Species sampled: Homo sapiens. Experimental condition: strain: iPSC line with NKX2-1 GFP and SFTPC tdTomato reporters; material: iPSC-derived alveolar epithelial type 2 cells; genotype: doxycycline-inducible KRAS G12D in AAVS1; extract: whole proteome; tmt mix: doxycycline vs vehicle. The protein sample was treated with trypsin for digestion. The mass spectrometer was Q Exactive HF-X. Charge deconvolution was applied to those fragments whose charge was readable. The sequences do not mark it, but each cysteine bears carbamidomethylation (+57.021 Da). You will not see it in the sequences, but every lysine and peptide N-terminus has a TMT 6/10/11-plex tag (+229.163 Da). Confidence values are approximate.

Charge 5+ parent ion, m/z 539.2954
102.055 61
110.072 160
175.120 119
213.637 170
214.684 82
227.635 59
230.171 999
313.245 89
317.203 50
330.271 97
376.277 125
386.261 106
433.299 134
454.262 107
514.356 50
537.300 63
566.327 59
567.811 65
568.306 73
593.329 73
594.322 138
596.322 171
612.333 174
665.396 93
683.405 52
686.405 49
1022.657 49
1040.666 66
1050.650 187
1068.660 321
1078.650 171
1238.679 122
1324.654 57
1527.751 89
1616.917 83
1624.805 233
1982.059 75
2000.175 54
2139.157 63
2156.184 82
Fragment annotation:
- 102.055: immonium E
- 110.072: immonium H
- 227.635: b2^2
- 230.171: tag ion
- 317.203: b1
- 376.277: y1
- 433.299: y2
- 454.262: b2
- 514.356: GVK internal
- 537.300: b3-18
- 593.329: y3
- 594.322: b4-18
- 612.333: b4
- 1040.666: a6
- 1050.650: b6-18
- 1068.660: b6
- 1078.650: y5
- 1238.679: y6
- 1527.751: y8
- 1624.805: y9
- 1982.059: y10
Best hit: SHTGVKPCECKQCGK
Posterior probability: 0.99
Alternatives: none in contention
Formula: C102[13C]16H198N28[15N]4O32S3
Monoisotopic mass: 2691.4430 Da
Mass error: -0.9 ppm
Bond coverage: 11 of 14
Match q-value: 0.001
Protein: Zinc finger protein 490 (ZNF490, Q9ULM2)
Residues: 467-481
Species: Homo sapiens